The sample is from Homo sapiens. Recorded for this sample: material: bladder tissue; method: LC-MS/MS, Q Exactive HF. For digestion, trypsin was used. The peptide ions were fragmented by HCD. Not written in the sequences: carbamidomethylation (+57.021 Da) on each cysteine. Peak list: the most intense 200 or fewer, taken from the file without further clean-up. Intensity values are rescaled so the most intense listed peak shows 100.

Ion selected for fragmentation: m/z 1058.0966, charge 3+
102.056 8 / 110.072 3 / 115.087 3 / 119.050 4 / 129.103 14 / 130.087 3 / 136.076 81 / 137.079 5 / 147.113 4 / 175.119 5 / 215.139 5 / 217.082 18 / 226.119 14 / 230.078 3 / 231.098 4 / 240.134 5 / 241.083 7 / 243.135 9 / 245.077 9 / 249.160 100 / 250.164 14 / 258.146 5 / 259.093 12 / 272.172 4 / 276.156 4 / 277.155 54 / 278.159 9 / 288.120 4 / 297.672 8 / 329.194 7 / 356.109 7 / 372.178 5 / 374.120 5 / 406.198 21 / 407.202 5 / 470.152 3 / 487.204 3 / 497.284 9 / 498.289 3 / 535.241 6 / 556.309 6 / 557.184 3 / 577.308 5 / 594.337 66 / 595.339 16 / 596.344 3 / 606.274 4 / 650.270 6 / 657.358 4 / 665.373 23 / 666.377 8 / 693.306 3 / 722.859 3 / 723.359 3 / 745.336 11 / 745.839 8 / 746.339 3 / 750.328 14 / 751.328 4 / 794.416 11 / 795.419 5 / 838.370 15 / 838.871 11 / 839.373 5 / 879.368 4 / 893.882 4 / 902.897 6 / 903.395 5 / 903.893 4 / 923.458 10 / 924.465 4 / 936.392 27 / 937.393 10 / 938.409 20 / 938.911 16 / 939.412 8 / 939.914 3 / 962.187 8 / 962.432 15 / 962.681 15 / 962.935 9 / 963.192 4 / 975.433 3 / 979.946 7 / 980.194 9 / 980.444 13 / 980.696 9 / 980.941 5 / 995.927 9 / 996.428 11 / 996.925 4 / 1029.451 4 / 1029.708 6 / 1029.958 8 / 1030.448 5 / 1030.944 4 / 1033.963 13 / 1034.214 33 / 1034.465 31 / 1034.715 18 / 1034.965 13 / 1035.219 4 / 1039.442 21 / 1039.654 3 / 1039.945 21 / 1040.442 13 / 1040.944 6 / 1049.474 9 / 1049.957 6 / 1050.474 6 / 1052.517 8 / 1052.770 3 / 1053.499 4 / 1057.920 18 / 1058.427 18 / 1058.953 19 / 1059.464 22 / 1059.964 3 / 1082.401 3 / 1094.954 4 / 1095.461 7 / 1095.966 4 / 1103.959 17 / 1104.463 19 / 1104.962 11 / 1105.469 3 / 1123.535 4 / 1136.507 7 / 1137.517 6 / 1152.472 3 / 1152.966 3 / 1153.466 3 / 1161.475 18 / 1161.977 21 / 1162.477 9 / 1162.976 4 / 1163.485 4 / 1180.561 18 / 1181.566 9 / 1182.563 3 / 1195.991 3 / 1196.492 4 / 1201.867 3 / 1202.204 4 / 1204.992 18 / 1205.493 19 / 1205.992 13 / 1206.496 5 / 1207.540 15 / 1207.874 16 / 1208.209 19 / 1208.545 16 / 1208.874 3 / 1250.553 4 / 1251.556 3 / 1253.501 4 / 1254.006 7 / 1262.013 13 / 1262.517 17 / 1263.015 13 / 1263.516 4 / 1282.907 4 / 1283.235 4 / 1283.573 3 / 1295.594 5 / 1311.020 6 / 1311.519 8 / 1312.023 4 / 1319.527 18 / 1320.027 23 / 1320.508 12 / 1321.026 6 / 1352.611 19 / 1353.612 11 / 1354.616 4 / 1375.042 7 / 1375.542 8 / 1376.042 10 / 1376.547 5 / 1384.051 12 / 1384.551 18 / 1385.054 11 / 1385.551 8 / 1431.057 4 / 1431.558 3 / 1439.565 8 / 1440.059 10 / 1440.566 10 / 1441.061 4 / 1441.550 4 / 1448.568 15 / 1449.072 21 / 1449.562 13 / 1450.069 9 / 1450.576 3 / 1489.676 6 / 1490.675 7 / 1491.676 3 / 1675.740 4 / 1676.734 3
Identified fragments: immonium E at 102.056 | immonium H at 110.072 | immonium Y at 136.076 | immonium Y M+1 at 137.079 | y1 at 175.119 | internal LE-CO at 215.139 | internal ES at 217.082 | internal PAG at 226.119 | internal DN at 230.078 | internal EE-CO at 231.098 | internal EE-H2O at 241.083 | internal LE at 243.135 | internal ED at 245.077 | a2 at 249.160 | a2 M+1 at 250.164 | internal EE at 259.093 | y2 at 272.172 | b2 at 277.155 | b2 M+1 at 278.159 | y6²⁺ at 297.672 | y3 at 329.194 | internal EED-H2O at 356.109 | internal LEE at 372.178 | internal EED at 374.120 | b3 at 406.198 | b3 M+1 at 407.202 | internal LEED at 487.204 | y5 at 497.284 | y5 M+1 at 498.289 | b4 at 535.241 | y6-NH3 at 577.308 | y6 at 594.337 | y6 M+1 at 595.339 | y6 M+2 at 596.344 | b5 at 650.270 | y7 at 665.373 | y7 M+1 at 666.377 | y15²⁺ at 745.336 | y15²⁺ M+1 at 745.839 | y15²⁺ M+2 at 746.339 | y8 at 794.416 | y8 M+1 at 795.419 | y17²⁺ at 838.370 | y17²⁺ M+1 at 838.871 | y17²⁺ M+2 at 839.373 | y18-H2O²⁺ at 893.882 | y18²⁺ at 902.897 | y18²⁺ M+1 at 903.395 | y18²⁺ M+2 at 903.893 | y9 at 923.458 | y9 M+1 at 924.465 | y19²⁺ at 938.409 | y19²⁺ M+1 at 938.911 | y19²⁺ M+2 at 939.412 | y19²⁺ M+3 at 939.914 | y20²⁺ at 995.927 | y20²⁺ M+1 at 996.428 | y20²⁺ M+2 at 996.925 | y21²⁺ at 1039.442 | y21²⁺ M+1 at 1039.945 | y21²⁺ M+2 at 1040.442 | y21²⁺ M+3 at 1040.944 | y22-H2O²⁺ at 1094.954 | y22-H2O²⁺ M+1 at 1095.461 | y22-H2O²⁺ M+2 at 1095.966 | y22²⁺ at 1103.959 | y22²⁺ M+1 at 1104.463 | y22²⁺ M+2 at 1104.962 | y22²⁺ M+3 at 1105.469 | y11 at 1123.535 | y23-H2O²⁺ at 1152.472 | y23-H2O²⁺ M+1 at 1152.966 | y23-H2O²⁺ M+2 at 1153.466 | y23²⁺ at 1161.475 | y23²⁺ M+1 at 1161.977 | y23²⁺ M+2 at 1162.477 | y23²⁺ M+3 at 1162.976 | y12 at 1180.561 | y12 M+1 at 1181.566 | y12 M+2 at 1182.563 | y24-H2O²⁺ at 1195.991 | y24-H2O²⁺ M+1 at 1196.492 | y24²⁺ at 1204.992 | y24²⁺ M+1 at 1205.493 | y24²⁺ M+2 at 1205.992 | y24²⁺ M+3 at 1206.496 | y25-NH3²⁺ at 1253.501 | y25-NH3²⁺ M+1 at 1254.006 | y25²⁺ at 1262.013 | y25²⁺ M+1 at 1262.517 | y25²⁺ M+2 at 1263.015 | y25²⁺ M+3 at 1263.516 | y13 at 1295.594 | y26-NH3²⁺ at 1311.020 | y26-NH3²⁺ M+1 at 1311.519 | y26-NH3²⁺ M+2 at 1312.023 | y26²⁺ at 1319.527 | y26²⁺ M+1 at 1320.027 | y14 at 1352.611 | y14 M+1 at 1353.612 | y14 M+2 at 1354.616 | y27-H2O²⁺ at 1375.042 | y27-H2O²⁺ M+1 at 1375.542 | y27-H2O²⁺ M+2 at 1376.042 | y27-H2O²⁺ M+3 at 1376.547 | y27²⁺ at 1384.051 | y27²⁺ M+1 at 1384.551 | y27²⁺ M+2 at 1385.054 | y27²⁺ M+3 at 1385.551 | y28-H2O²⁺ at 1439.565 | y28-H2O²⁺ M+1 at 1440.059 | y28-H2O²⁺ M+2 at 1440.566 | y28-H2O²⁺ M+3 at 1441.061 | y28²⁺ at 1448.568 | y28²⁺ M+1 at 1449.072 | y28²⁺ M+2 at 1449.562 | y28²⁺ M+3 at 1450.069 | y15 at 1489.676 | y15 M+1 at 1490.675 | y15 M+2 at 1491.676 | y17 at 1675.740 | y17 M+1 at 1676.734
Best hit: YLEEDNSDESDAEGEHGDGAEEEAPPAGPR 99%
PTMs: none; Matched intensity: 69%; Source protein: Protein unc-93 homolog B1 (UNC93B1, Q9H1C4); Position in protein: 541-570; Order taken from the database: Y1-L2, G14-E15, A20-E21, P26-A27